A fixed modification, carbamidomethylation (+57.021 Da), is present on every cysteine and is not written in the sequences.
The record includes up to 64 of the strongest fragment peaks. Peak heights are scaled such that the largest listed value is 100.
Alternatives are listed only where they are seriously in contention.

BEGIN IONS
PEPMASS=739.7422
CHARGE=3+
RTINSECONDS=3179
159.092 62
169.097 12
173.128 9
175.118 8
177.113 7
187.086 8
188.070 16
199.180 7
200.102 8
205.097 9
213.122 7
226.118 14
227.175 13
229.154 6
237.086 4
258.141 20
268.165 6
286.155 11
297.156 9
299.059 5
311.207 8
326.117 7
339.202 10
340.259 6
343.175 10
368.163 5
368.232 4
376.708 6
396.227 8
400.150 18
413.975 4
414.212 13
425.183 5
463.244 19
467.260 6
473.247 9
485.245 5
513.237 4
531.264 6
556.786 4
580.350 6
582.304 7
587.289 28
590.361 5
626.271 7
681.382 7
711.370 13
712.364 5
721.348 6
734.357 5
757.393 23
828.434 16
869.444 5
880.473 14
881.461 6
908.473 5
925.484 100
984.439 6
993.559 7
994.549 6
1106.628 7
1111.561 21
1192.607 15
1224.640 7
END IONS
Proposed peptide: VWGAPAVAQLLWPAGLGGPGGSR (confidence 0.99)
Formula: C103H157N29O26
Theoretical neutral mass: 2216.1855 Da
Precursor mass error: +8.7 ppm
Matched intensity: 64%
Bonds covered: 14 of 22
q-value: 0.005
Precursor neutral mass: 2216.205 Da
Specificity: one end was not made by the enzyme
Matched peaks:
m/z 159.092: imm W
m/z 169.097: internal AP
m/z 175.118: y1
m/z 199.180: internal LL-CO
m/z 200.102: internal AQ
m/z 226.118: internal GAP
m/z 227.175: internal LL
m/z 268.165: internal PAV
m/z 286.155: b2
m/z 297.156: internal GAPA
m/z 339.202: internal APAV
m/z 343.175: b3
m/z 396.227: internal PAGLG
m/z 414.212: b4
m/z 463.244: y11²⁺
m/z 467.260: internal PAVAQ
m/z 473.247: y5
m/z 513.237: y6-NH3
m/z 582.304: b6
m/z 587.289: y7
m/z 681.382: b7
m/z 757.393: y9
m/z 828.434: y10
m/z 880.473: b9
m/z 925.484: y11
m/z 993.559: b10
m/z 1106.628: b11
m/z 1111.561: y12
m/z 1224.640: y13

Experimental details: The proteins were cleaved with trypsin. MS/MS on Q Exactive, fragmentation by HCD.